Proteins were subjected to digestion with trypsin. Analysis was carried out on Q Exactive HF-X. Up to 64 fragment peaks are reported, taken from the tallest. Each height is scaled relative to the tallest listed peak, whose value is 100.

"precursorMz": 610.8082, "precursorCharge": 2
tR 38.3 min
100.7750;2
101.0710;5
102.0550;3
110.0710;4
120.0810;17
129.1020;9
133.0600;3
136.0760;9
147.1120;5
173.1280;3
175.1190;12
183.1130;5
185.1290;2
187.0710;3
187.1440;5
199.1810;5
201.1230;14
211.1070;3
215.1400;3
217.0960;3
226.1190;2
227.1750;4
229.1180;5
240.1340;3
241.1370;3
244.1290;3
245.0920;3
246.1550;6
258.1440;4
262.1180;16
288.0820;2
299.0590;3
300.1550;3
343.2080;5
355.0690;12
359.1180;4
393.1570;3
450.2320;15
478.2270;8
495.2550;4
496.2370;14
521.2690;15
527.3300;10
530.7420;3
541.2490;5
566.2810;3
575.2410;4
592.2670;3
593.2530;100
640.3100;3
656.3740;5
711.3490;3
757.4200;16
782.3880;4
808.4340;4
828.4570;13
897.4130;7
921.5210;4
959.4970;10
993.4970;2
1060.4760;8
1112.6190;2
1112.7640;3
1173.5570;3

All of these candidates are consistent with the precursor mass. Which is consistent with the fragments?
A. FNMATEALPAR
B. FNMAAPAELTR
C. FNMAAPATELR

A

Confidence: high
Peak identities: 102.0550 -> immonium E, 120.0810 -> immonium F, 175.1190 -> y1, 245.0920 -> b2-NH3, 246.1550 -> y2, 262.1180 -> b2, 343.2080 -> y3, 393.1570 -> b3, 527.3300 -> y5, 656.3740 -> y6, 757.4200 -> y7, 828.4570 -> y8, 959.4970 -> y9
Probably mixed in: EVADGDALYDAAVGHGDR [z=3] - 229.1180 -> b2, 300.1550 -> b3, 541.2490 -> y5, 711.3490 -> y7, 782.3880 -> y8, 897.4130 -> y9, 1060.4760 -> y10, 1173.5570 -> y11